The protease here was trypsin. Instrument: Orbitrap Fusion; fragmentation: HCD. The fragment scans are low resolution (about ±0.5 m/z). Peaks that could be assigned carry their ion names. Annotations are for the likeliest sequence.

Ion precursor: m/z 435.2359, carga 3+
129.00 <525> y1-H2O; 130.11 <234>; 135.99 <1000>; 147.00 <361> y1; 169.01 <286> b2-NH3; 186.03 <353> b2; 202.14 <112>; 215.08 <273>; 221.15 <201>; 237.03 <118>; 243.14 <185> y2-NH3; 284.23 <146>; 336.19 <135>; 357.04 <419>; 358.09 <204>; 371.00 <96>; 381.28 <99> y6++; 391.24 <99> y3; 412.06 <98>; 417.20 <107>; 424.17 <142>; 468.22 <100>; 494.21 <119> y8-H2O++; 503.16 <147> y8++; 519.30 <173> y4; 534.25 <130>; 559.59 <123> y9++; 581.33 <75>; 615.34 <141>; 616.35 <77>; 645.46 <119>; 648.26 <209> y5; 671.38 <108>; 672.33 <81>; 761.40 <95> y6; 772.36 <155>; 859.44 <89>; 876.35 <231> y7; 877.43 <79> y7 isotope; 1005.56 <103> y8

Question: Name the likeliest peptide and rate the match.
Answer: GQLEDLEKMIK, probability 0.99

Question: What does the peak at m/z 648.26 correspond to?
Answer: m/z 648.26 corresponds to y5, i.e. the last 5 residues (EKMIK), charge 1+.